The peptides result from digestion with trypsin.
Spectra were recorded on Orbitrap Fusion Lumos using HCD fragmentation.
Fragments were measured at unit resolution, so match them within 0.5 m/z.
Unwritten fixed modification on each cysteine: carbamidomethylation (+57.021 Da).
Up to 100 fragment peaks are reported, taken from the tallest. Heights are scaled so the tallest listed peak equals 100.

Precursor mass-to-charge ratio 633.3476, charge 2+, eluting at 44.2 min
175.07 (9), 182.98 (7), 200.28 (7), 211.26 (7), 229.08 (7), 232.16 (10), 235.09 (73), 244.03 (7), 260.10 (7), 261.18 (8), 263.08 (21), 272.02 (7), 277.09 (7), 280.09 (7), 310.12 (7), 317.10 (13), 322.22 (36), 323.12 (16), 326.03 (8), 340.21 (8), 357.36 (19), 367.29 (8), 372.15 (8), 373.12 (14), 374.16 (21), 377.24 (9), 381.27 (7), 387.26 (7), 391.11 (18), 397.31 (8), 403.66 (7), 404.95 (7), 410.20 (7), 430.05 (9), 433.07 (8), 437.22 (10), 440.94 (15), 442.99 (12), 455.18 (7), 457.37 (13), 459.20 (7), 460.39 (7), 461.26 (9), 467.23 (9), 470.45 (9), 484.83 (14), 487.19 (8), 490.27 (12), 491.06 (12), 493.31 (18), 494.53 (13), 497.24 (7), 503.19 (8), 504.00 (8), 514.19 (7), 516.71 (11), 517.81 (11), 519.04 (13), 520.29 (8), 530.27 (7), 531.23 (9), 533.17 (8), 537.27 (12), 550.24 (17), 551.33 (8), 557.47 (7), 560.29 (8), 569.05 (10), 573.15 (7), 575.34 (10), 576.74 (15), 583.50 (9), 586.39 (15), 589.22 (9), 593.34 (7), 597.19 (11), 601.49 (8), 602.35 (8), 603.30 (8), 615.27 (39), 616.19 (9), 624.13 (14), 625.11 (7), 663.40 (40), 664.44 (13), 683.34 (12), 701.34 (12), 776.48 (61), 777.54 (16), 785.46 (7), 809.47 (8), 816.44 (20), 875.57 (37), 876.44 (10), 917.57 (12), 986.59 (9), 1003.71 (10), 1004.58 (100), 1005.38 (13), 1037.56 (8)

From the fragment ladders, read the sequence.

The precursor appears at m/z 633.3476 with charge 2+; its neutral mass is 1264.681 Da.

The y ions, taken from the C-terminus, build up from water plus a proton (19.018):
y1 175.07: +156.05 = R
y2 322.22: +147.15 = F
y3 437.22: +115.00 = D
y4 550.24: +113.02 = L/I
y5 663.40: +113.16 = L/I
y6 776.48: +113.08 = L/I
y7 875.57: +99.09 = V
y8 1003.71: +128.14 = K/Q
From the last y ion to the intact peptide (MH+): 261.98 = a gap that fits D + F, or D + M(+15.99), or M + M, or V + Y (order open)

With a proton (1.007) as the starting point, the b ladder from the N-terminus reads:
b2 263.08: +262.07 = a gap that fits D + F, or D + M(+15.99), or M + M, or V + Y (order open)
b3 391.11: +128.03 = K/Q
b4 490.27: +99.16 = V
b5 603.30: +113.03 = L/I

Sequence with mass gaps: [262.07 Da](K/Q)VLLLDFR. L = Leu or Ile.

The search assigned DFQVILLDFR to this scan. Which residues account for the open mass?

DF weighs 262.095, for the gap of 262.07.
Calculated mass 1264.682 Da; observed 1264.681 Da.

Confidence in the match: almost certain, 99%
Identified fragments: 175.07 [y1], 235.09 [a2], 263.08 [b2], 322.22 [y2], 373.12 [b3-H2O], 374.16 [b3-NH3], 391.11 [b3], 437.22 [y3], 490.27 [b4], 550.24 [y4], 551.33 [y4 13C], 603.30 [b5], 663.40 [y5], 664.44 [y5 13C], 776.48 [y6], 777.54 [y6 13C], 875.57 [y7], 876.44 [y7 13C], 986.59 [y8-NH3], 1003.71 [y8]